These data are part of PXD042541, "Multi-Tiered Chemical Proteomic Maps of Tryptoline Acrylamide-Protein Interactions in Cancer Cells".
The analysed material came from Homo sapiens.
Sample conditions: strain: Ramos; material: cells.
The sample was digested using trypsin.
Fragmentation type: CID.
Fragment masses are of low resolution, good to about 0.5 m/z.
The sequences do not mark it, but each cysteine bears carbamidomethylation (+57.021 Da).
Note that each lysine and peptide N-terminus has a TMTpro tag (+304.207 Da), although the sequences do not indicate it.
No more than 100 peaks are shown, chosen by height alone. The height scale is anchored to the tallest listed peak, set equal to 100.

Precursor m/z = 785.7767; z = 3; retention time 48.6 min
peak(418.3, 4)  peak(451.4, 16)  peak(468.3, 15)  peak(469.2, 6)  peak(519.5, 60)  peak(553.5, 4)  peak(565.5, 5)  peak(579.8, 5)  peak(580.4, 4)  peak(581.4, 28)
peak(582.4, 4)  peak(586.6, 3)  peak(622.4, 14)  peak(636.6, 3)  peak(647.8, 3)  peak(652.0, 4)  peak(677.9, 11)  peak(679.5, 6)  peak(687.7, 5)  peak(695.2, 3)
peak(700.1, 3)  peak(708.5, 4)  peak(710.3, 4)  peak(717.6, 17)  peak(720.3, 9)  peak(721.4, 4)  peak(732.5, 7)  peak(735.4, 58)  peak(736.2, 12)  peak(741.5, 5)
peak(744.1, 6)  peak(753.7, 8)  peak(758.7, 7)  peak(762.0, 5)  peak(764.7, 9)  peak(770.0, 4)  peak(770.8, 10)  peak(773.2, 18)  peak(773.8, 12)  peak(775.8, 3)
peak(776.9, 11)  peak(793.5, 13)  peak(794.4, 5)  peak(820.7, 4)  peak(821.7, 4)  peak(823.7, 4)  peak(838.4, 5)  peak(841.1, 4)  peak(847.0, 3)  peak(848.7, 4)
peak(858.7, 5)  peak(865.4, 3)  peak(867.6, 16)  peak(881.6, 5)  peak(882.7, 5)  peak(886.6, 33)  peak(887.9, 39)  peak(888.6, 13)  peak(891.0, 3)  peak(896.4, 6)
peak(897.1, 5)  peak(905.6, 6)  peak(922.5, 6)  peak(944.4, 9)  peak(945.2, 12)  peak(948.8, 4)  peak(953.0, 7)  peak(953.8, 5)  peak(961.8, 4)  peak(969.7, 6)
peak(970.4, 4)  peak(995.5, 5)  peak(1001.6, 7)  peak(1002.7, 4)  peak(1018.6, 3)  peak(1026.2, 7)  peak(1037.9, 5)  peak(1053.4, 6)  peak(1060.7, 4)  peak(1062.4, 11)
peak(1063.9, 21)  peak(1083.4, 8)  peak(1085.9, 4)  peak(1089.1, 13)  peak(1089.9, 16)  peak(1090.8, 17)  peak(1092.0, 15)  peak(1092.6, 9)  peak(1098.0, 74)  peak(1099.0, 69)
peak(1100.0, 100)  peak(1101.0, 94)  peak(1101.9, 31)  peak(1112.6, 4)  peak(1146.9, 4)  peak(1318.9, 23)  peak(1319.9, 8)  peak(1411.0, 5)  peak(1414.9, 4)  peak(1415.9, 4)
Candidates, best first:
* YLPDEKDTYGNK, probability 99%
Monoisotopic mass: 2354.2940 Da
Precursor mass error: +6.1 ppm
Bond coverage: 9 of 11
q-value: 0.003
Source protein: Proto-oncogene c-Rel (REL, Q04864)
Residues: 279-290
Taxon: Homo sapiens
Measured neutral mass: 2354.308 Da
Peak labels:
y1 451.4
b1 468.3
b1 13C 469.2
a2 553.5
y2 565.5
b2 581.4
b2 13C 582.4
y3 622.4
b6++ 677.9
y7++ 717.6
b7++ 735.4
y8-H2O++ 773.2
b8-H2O++ 776.9
b4 793.5
b4 13C 794.4
b9++ 867.6
y5 886.6
y10++ 887.9
b5 922.5
y6 1001.6
y6 13C 1002.7